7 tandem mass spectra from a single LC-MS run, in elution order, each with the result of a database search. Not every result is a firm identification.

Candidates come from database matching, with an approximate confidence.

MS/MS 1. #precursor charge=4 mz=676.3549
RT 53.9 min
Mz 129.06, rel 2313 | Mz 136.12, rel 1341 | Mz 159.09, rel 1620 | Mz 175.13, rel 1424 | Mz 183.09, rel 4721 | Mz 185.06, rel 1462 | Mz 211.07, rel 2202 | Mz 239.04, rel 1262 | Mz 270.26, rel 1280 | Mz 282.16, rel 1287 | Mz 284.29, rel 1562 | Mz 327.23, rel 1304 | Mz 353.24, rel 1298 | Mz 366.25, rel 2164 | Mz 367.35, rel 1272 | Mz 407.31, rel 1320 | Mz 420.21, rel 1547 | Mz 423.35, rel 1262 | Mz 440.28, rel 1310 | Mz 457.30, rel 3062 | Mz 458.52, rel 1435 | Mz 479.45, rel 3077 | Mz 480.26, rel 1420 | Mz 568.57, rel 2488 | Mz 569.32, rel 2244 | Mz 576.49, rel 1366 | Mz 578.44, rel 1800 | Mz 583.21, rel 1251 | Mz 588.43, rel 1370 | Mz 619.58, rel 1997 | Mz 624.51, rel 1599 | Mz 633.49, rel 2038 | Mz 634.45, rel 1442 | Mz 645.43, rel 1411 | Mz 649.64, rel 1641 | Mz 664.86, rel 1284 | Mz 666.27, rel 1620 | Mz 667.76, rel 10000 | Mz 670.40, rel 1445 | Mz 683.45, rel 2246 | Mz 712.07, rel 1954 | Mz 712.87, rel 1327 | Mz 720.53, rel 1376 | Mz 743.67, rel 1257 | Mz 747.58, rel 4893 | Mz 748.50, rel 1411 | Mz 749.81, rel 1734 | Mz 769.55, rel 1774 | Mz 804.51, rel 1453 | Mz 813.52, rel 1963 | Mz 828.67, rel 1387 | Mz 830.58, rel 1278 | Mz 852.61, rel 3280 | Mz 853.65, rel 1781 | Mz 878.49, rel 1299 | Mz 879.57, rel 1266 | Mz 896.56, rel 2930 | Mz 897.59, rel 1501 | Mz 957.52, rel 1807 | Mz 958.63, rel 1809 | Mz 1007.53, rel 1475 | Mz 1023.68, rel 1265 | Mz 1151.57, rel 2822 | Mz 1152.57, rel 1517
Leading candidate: [+43.0058]-KKGPLVFGEPIAASLGTDGTHYWSK, probability 45%; KK[+43.0058]GPLVFGEPIAASLGTDGTHYWSK, probability 25%; K[+43.0058]KGPLVFGEPIAASLGTDGTHYWSK, probability 20%; anything else, probability 10%
Taxon: Mus musculus
Fragment assignments (best match): 747.58 (y14++) | 852.61 (y16++) | 1151.57 (y10+) | 129.06 (y1-H2O+) | 813.52 (b7+) | 712.07 (y13++) | 159.09 (immonium W) | 666.27 (b6+) | 284.29 (b5++) | 420.21 (y3+) | 1152.57 (y10+ isotope) | 576.49 (y10++) | 136.12 (immonium Y) | 407.31 (b7++) | 878.49 (y7+) | 282.16 (b2-H2O+) | 583.21 (y4+)

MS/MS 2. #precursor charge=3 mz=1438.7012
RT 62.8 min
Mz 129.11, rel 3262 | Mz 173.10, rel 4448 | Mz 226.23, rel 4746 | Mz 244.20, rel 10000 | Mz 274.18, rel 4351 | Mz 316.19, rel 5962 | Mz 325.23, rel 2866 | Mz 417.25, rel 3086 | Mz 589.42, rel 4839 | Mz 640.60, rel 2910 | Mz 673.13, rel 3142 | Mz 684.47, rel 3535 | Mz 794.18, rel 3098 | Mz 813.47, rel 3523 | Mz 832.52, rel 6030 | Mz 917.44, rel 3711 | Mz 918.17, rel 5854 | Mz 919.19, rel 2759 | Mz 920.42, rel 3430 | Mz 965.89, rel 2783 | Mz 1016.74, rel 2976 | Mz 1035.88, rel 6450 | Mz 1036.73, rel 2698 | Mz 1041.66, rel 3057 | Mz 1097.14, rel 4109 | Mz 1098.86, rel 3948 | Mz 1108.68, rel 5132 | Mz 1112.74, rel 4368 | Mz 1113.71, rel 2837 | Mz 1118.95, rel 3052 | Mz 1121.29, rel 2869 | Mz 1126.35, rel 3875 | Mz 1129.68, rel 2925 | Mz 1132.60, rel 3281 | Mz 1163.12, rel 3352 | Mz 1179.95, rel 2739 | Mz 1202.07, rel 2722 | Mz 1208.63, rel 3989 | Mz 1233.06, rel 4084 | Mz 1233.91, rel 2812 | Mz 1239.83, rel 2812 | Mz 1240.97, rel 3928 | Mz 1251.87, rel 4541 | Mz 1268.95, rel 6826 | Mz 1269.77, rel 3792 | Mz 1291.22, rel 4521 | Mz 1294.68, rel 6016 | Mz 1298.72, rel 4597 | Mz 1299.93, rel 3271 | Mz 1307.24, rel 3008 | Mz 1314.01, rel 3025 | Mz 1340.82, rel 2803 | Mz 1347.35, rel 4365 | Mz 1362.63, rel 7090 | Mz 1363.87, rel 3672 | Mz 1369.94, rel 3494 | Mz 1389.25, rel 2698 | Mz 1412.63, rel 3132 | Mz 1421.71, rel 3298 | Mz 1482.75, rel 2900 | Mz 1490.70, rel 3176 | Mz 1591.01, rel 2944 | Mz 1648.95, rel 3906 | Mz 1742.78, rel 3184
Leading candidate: TATSLDLEWDNSEAEAQEYKVVYSTLAGEQYHEVLVPK selected as M+1, probability 90%
Intensity explained: 33%
Taxon: Mus musculus
Fragment assignments: 244.20 (y2+) | 589.42 (b6+) | 226.23 (y2-H2O+) | 1298.72 (y11+) | 173.10 (b2+) | 1112.74 (y9+) | 1347.35 (y35+++) | 274.18 (b3+) | 1240.97 (b22++) | 1648.95 (y29++) | 684.47 (y6+) | 813.47 (b8-H2O+) | 1369.94 (y12+) | 1132.60 (b10+) | 129.11 (y1-H2O+) | 1490.70 (y26++) | 1016.74 (y18++) | 1482.75 (y13+) | 325.23 (y3-H2O+) | 1113.71 (y9+ isotope)

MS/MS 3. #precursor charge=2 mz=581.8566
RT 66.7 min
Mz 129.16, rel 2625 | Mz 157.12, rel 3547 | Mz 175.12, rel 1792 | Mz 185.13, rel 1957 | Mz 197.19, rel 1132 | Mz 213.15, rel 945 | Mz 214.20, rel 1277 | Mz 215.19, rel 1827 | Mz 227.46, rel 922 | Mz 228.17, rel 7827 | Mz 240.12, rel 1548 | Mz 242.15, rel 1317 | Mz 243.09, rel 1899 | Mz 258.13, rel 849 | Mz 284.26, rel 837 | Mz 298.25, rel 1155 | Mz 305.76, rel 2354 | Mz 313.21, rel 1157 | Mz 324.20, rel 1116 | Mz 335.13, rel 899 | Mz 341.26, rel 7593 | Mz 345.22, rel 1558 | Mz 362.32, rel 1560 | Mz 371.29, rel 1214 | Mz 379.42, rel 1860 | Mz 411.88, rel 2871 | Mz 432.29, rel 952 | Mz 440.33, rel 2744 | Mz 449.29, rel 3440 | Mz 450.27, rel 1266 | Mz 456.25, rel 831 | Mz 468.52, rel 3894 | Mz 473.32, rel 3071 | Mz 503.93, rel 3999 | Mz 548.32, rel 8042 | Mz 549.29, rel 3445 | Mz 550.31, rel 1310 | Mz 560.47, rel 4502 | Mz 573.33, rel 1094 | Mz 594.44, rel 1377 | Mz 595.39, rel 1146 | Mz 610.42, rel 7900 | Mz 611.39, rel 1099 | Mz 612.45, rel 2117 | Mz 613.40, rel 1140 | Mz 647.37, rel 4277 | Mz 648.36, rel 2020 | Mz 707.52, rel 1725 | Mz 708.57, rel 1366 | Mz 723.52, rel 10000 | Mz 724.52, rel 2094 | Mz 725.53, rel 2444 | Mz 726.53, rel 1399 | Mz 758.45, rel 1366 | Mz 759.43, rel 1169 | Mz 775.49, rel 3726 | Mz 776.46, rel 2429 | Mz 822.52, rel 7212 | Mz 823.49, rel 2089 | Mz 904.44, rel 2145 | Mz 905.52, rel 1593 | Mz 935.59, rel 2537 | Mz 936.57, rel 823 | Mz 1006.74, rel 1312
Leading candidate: [+43.0058]-LALVLHQLGR, probability 90%
Precursor error: +0.4 ppm
Intensity explained: 54%
Taxon: Mus musculus
Fragment assignments: 723.52 (y6+) | 610.42 (y5+) | 228.17 (b2+) | 341.26 (b3+) | 822.52 (y7+) | 503.93 (y9++) | 468.52 (y8++) | 157.12 (b1+) | 473.32 (y4+) | 411.88 (y7++) | 440.33 (b4+) | 129.16 (a1+) | 935.59 (y8+) | 305.76 (y5++) | 724.52 (y6+ isotope) | 823.49 (y7+ isotope) | 215.19 (y2-NH3+) | 175.12 (y1+) | 362.32 (y6++) | 345.22 (y3+) | 1006.74 (y9+) | 214.20 (y2-H2O+) | 313.21 (a3+) | 611.39 (y5+ isotope) | 456.25 (y4-NH3+) | 936.57 (y8+ isotope)

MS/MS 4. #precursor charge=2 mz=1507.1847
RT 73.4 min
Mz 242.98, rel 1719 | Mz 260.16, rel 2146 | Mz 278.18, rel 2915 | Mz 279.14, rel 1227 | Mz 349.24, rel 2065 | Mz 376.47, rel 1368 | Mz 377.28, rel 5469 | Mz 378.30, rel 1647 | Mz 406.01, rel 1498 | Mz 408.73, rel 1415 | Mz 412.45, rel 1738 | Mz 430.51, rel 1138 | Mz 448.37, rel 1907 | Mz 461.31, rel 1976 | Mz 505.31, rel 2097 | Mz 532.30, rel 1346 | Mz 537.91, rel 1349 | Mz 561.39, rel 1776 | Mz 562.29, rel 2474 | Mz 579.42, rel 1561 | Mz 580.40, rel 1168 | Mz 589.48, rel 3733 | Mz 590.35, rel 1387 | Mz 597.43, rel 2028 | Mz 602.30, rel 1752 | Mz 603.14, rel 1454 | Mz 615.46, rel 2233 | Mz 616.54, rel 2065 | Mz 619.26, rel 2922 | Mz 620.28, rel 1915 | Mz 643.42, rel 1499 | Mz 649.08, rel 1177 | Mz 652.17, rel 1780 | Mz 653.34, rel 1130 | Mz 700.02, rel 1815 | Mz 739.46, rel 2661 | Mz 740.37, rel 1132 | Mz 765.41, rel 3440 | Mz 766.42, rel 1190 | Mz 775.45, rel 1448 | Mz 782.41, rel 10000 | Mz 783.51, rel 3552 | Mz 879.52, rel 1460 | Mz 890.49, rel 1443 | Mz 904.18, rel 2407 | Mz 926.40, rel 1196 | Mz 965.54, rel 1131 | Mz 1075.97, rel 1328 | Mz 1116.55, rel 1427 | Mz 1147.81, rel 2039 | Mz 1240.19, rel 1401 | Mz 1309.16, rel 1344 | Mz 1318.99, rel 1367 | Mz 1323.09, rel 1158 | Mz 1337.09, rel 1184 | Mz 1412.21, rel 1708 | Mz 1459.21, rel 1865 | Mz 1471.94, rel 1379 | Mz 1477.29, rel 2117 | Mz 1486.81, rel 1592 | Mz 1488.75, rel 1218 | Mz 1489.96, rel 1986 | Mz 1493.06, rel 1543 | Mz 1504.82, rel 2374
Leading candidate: [+43.0058]-SFVQNYPVVSIEDPFDQDDWGAWQK, probability 90%
Precursor error: -0.6 ppm
Intensity explained: 45%
Taxon: Mus musculus
Fragment assignments: 782.41 (b6+) | 377.28 (b3+) | 589.48 (y5+) | 783.51 (b6+ isotope) | 765.41 (b6-NH3+) | 619.26 (b5+) | 278.18 (b2+) | 1504.82 (b13-NH3+) | 260.16 (b2-H2O+) | 505.31 (b4+) | 349.24 (a3+) | 461.31 (y3+) | 602.30 (b5-NH3+) | 378.30 (b3+ isotope) | 879.52 (b7+) | 775.45 (y6+) | 890.49 (y7+) | 1116.55 (y9-NH3+ or y19++) | 590.35 (y5+ isotope) | 532.30 (y4+) | 766.42 (b6-NH3+ isotope)

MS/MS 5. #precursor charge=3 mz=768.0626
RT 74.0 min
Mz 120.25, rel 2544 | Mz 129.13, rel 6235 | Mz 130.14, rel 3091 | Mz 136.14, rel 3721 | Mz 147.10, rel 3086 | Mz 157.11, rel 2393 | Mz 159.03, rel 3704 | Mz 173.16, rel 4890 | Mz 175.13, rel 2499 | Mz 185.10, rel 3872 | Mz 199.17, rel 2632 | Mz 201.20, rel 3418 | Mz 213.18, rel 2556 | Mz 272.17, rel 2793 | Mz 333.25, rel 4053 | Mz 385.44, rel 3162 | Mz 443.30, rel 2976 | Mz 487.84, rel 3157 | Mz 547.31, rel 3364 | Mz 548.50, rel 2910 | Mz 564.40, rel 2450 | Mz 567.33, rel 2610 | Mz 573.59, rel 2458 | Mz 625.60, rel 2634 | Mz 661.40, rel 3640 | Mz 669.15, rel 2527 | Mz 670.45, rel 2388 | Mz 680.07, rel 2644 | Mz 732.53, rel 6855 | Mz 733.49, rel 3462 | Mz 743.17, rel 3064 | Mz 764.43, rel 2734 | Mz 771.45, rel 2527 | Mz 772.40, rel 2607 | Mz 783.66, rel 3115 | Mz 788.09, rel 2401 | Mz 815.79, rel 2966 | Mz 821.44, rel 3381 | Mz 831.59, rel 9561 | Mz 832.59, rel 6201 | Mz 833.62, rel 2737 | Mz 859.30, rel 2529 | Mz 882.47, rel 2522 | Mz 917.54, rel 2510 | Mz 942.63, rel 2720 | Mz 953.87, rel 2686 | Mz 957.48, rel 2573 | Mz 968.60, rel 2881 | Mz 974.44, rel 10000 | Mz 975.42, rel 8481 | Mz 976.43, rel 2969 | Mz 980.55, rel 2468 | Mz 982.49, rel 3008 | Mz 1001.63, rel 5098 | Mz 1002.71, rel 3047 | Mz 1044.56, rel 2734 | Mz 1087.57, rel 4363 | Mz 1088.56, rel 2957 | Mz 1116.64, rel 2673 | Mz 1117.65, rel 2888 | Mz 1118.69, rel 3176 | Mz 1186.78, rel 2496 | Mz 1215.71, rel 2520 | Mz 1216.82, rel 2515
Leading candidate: [+43.0058]-HFDPFTEGIVDGIVANTLSVK, probability 55%; anything else, probability 45%
Fragment assignments: 974.44 (b8+) | 831.59 (y8+) | 732.53 (y7+) | 129.13 (y1-H2O+) | 832.59 (y8+ isotope) | 1001.63 (y10+) | 1087.57 (b9+) | 333.25 (y3+) | 661.40 (y6+) | 733.49 (y7+ isotope) | 821.44 (b15++) | 547.31 (y5+) | 487.84 (b8++) | 147.10 (y1+) | 1002.71 (y10+ isotope) | 443.30 (b3+) | 1088.56 (b9+ isotope) | 1116.64 (y11+) | 680.07 (b12++) | 120.25 (immonium F) | 882.47 (y17++) | 1215.71 (y12+) | 917.54 (b7+)

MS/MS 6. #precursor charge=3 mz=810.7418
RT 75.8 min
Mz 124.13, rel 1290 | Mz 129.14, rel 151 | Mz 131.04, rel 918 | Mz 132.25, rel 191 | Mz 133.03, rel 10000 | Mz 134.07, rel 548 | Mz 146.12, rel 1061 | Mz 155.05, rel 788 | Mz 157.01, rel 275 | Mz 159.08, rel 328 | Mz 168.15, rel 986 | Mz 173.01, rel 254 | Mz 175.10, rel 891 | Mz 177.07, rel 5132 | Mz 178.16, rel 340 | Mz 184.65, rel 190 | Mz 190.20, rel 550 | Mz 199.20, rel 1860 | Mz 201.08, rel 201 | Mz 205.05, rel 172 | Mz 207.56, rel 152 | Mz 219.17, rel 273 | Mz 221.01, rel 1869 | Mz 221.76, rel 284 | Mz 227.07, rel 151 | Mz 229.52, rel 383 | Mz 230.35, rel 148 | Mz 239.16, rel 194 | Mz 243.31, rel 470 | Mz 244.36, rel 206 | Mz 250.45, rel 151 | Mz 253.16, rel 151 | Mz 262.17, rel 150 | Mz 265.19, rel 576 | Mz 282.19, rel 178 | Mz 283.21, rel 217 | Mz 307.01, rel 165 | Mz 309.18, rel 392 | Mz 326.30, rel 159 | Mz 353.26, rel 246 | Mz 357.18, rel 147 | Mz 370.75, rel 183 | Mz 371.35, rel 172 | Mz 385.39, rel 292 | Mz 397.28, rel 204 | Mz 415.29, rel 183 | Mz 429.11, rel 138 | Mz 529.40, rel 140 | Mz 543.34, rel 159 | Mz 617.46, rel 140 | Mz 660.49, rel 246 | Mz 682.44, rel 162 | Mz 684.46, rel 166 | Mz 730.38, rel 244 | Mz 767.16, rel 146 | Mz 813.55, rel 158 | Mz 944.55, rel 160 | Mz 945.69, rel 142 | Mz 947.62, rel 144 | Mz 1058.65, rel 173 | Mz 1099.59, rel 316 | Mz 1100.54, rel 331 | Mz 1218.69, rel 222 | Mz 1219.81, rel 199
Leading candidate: [+43.0058]-EKIEAELQDIC[+57.0215]NDVLELLDK, probability 35%; anything else, probability 65%
Fragment assignments: 309.18 (y5++) | 1099.59 (b9+) | 173.01 (b1+) | 730.38 (y6+) | 1218.69 (y10+) | 283.21 (b2-H2O+) | 397.28 (b3-NH3+) | 1219.81 (y10+ isotope)

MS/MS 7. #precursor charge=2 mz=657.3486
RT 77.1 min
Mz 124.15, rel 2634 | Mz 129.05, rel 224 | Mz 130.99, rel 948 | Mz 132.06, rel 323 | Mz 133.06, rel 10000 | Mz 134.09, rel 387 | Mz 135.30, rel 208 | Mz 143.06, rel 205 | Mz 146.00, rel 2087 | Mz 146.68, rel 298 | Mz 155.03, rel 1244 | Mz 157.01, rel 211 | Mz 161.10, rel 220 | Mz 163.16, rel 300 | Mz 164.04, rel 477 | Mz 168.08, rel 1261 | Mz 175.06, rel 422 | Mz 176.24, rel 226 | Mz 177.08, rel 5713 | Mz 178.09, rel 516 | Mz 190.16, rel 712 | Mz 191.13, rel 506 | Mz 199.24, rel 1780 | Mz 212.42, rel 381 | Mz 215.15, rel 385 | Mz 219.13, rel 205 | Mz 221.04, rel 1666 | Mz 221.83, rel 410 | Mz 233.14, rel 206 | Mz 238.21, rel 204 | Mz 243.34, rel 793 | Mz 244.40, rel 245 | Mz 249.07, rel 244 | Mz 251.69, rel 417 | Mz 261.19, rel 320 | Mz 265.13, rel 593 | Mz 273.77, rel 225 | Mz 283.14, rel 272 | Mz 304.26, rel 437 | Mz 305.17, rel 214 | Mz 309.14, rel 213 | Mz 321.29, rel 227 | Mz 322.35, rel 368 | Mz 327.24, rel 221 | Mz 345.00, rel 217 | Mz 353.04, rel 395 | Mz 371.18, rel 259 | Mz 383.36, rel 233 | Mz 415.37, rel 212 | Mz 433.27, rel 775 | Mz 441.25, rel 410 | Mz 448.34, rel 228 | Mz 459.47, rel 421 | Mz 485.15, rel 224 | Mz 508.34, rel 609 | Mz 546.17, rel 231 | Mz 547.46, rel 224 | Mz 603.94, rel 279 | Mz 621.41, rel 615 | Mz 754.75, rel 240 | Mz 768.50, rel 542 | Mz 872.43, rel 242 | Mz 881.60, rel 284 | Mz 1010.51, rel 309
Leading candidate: [+43.0058]-FLELFLGEFR, probability 40%; anything else, probability 60%
Fragment assignments: 621.41 (y5+) | 508.34 (y4+) | 768.50 (y6+) | 322.35 (y2+) | 1010.51 (y8+) | 163.16 (a1+) | 881.60 (y7+)

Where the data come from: The sample originates from Mus musculus. Protease: trypsin. Run on Orbitrap Fusion ETD, fragmented with HCD. Fragment masses are of low resolution, good to about 0.5 m/z.